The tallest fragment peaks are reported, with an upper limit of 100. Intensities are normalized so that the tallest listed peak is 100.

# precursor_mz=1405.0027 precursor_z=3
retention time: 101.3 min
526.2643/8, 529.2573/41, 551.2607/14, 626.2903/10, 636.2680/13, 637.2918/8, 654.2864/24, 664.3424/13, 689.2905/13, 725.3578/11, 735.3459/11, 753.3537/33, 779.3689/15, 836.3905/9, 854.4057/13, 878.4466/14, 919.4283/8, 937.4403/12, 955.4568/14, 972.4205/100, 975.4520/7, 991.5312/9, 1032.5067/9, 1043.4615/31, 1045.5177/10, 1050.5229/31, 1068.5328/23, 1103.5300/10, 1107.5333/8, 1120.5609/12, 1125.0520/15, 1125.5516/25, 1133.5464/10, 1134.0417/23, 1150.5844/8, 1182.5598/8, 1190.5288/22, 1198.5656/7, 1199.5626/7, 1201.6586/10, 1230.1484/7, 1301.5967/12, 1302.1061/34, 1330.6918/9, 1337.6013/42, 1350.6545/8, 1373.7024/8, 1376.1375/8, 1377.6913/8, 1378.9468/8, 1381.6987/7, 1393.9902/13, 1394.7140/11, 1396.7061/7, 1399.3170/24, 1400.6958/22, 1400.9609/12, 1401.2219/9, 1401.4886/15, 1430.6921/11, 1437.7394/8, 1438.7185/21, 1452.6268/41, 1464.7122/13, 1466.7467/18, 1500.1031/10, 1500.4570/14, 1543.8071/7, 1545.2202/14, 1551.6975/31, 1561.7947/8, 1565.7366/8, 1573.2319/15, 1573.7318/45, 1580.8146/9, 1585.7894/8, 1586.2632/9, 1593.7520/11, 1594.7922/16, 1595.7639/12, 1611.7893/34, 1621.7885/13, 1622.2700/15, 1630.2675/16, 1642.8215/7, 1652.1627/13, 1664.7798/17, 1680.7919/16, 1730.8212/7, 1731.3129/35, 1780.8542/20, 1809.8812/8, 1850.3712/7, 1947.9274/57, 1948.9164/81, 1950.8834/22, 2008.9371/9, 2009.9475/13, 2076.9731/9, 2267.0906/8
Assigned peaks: 526.2643 b10-17^2+; 529.2573 y4; 626.2903 a6; 636.2680 b6-18; 654.2864 b6; 689.2905 y5; 725.3578 a7; 735.3459 b7-18; 753.3537 b7; 836.3905 b8-18; 854.4057 b8; 937.4403 b9-18; 955.4568 b9; 972.4205 y7; 1043.4615 y8; 1050.5229 b10-18; 1068.5328 b10; 1107.5333 b11-18; 1125.5516 b11; 1133.5464 b21^2+; 1134.0417 b21^2+ isotope; 1190.5288 y9; 1301.5967 y21^2+; 1302.1061 y21^2+ isotope; 1337.6013 y10; 1350.6545 b13; 1399.3170 parent-17^3+; 1438.7185 b26^2+; 1452.6268 y11; 1464.7122 b14; 1551.6975 y12; 1573.2319 y26^2+; 1573.7318 y26^2+ isotope; 1585.7894 b28^2+; 1593.7520 b15-18; 1611.7893 b15; 1664.7798 y13; 1730.8212 y29^2+; 1947.9274 y15; 1948.9164 y15 isotope; 2008.9371 b19; 2009.9475 b19 isotope; 2076.9731 y16
Shortlist:
#1 ESVNSHVTTLGPQNFPANDKEPWLVDFFAPWC(+57.02)PPC(+57.02)R [confident]
Modified residues: carbamidomethylation on C32 and carbamidomethylation on C35 | Elemental formula: C191H274N50O55S2 | Theoretical neutral mass: 4211.9622 Da | Mass error: +5.7 ppm | Bonds covered: 21 of 35 | Organism: Homo sapiens | Neutral mass: 4211.986 Da | Order not shown by the fragments: E1-H6, P12-Q13, P16-D19, P22-W23, P30-W31, P33-R36

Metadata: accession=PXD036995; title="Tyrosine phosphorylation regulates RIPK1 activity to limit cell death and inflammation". Sample: Homo sapiens. Conditions of this sample: strain: HEK293T; material: cells; genotype: overexpression of Flag-tagged human RIPK1; treatment: anti-Flag pull-down of Flag-RIPK1; extract: anti-Flag immunoprecipitate, in-gel tryptic digest. For digestion, trypsin was used. Spectra were acquired by HCD fragmentation; the instrument was Orbitrap Fusion.